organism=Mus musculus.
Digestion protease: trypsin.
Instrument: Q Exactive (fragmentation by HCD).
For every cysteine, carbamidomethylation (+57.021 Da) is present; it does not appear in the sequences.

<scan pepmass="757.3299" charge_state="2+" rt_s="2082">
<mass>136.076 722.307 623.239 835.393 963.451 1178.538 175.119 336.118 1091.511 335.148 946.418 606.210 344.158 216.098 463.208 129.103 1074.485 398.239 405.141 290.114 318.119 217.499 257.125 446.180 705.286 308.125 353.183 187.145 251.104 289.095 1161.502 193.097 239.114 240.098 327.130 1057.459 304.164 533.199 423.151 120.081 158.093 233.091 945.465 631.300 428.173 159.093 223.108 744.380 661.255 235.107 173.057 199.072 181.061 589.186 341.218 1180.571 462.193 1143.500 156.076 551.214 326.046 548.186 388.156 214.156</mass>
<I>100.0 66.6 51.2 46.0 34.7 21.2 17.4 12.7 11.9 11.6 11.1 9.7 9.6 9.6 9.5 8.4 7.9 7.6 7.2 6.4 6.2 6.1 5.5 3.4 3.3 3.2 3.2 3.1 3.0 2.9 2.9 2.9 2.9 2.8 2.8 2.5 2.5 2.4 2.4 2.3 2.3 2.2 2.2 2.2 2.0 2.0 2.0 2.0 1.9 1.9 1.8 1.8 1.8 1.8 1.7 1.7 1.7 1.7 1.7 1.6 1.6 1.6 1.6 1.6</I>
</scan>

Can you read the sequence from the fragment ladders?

With a charge of 2+, the precursor at m/z 757.3299 amounts to 1512.645 Da as a neutral molecule.

y series, read from the C-terminus, starting from water plus a proton (19.018):
y1 175.119: +156.101 = R
y2 335.148: +160.029 = C(+57.02)
y3 463.208: +128.060 = Q
y4 623.239: +160.031 = C(+57.02)
y5 722.307: +99.068 = V
y6 835.393: +113.086 = L/I
y7 963.451: +128.058 = Q
y8 1091.511: +128.060 = Q
y9 1178.538: +87.027 = S
Remaining mass between the last y ion and MH+: 335.11 = a gap that this step does not resolve

Stepping through the b ions from the N-terminus, beginning from a proton (1.007):
b2 173.057: +172.050 = maybe D + G; order not shown
b3 336.118: +163.061 = Y
b4 423.151: +87.033 = S
b5 551.214: +128.063 = Q

Putting the steps together: <172.050>YSQQLVCQCR. This is not a full sequence. L = Leu or Ile.

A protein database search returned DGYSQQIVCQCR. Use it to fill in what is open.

172.050: DG, 172.048 by calculation
Whole peptide: calculated 1512.645 Da, measured 1512.645.

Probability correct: 99%
Assignments: 136.076: Imm-Y | 158.093: y_1-NH3 | 173.057: b_2 | 175.119: y_1 | 216.098: SQ internal | 223.108: YS-CO internal | 233.091: YS-H2O internal | 251.104: YS internal | 257.125: QQ internal | 289.095: CQ internal | 308.125: a_3 | 318.119: y_2-NH3 | 335.148: y_2 | 336.118: b_3 | 341.218: QIV internal | 344.158: SQQ internal | 405.141: b_4-H2O | 423.151: b_4 | 446.180: y_3-NH3 | 463.208: y_3 | 533.199: b_5-H2O | 551.214: b_5 | 606.210: y_4-NH3 | 623.239: y_4 | 661.255: b_6-H2O | 705.286: y_5-NH3 | 722.307: y_5 | 835.393: y_6 | 946.418: y_7-NH3 | 963.451: y_7 | 1074.485: y_8-NH3 | 1091.511: y_8 | 1161.502: b_10-H2O | 1178.538: y_9